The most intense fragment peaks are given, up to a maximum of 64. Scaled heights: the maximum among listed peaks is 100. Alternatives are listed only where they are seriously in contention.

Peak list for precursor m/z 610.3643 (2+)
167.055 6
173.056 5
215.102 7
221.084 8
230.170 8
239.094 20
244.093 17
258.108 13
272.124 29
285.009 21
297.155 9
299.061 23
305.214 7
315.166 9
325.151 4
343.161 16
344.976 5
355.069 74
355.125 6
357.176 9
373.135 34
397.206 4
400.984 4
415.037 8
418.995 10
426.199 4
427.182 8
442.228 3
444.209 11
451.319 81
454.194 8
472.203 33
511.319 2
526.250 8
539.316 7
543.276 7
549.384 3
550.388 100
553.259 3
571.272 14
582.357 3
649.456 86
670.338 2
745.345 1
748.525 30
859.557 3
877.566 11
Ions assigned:
- 451.32: y1
- 550.39: y2
- 649.46: y3
- 748.53: y4
- 877.57: y5
- 215.10: b2
- 272.12: b3
- 343.16: b4
- 472.20: b5
- 571.27: b6
- 670.34: b7
- 859.56: y5-H2O
- 325.15: b4-H2O
- 454.19: b5-H2O
- 553.26: b6-H2O
- 315.17: a4
- 444.21: a5
- 543.28: a6
- 173.06: internal DG
- 244.09: internal DGA
- 258.11: internal GAE
- 357.18: internal GAEV
- 373.14: internal DGAE
- 305.21: tag ion
ID: VDGAEVVVK(tmtpro), probability 99%
Chemical formula: C48[13C]7H95N11[15N]2O17
Bond coverage: 7 of 8
Neutral mass: 1218.714 Da
Residues the ladder does not order: V1-D2

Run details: Digestion of the proteins employed trypsin. Data acquired on Orbitrap Fusion Lumos.